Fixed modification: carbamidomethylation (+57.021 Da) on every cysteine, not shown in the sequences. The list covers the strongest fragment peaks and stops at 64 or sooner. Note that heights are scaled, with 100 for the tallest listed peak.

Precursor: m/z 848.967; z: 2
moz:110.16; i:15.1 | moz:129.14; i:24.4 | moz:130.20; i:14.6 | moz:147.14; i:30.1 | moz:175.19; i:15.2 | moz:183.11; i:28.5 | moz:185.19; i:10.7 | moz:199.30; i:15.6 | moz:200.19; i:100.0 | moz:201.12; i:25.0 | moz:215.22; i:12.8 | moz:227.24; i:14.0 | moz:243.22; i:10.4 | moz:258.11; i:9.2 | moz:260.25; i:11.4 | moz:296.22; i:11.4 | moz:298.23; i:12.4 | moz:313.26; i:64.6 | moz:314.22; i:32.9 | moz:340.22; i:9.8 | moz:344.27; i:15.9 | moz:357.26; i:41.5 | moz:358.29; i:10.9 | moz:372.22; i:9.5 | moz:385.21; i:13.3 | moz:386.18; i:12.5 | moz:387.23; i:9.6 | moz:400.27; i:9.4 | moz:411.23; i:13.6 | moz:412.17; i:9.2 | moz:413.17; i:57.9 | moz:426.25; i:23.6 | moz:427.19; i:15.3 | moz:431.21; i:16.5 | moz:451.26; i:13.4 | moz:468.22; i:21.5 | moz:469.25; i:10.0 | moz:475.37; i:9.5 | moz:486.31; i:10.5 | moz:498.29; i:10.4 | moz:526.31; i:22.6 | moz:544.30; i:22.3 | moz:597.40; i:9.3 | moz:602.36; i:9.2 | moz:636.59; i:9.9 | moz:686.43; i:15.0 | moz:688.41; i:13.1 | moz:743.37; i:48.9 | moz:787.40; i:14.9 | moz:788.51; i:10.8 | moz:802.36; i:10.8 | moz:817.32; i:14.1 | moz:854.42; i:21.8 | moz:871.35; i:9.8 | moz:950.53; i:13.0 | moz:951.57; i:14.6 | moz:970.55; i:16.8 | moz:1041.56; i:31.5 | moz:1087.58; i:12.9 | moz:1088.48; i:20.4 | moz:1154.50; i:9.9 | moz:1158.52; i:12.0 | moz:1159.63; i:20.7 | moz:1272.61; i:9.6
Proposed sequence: AQIILAHYVSDEPLK - 0.99
Molecular formula: C78H125N19O23; Explained intensity: 41%; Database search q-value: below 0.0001; Order not shown by the fragments: A1-Q2, S10-D11
Peaks accounted for:
147.14: y1+
260.25: y2+
357.26: y3+
486.31: y4+
688.41: y6+
787.40: y7+
950.53: y8+
1087.58: y9+
544.30: y9++
1158.52: y10+
636.59: y11++
200.19: b2+
313.26: b3+
426.25: b4+
129.14: y1-H2O+
243.22: y2-NH3+
340.22: y3-NH3+
183.11: b2-NH3+
296.22: b3-NH3+
110.16: imm(H)
358.29: y3+ isotope

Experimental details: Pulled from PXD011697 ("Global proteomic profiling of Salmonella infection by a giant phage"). Experimental condition: organism: Salmonella enterica serovar Typhimurium; material: cells; medium: M9CA medium with glucose. Proteins were proteolysed with trypsin. The data come from Orbitrap Fusion Lumos. Fragment m/z values are accurate only to about 0.5.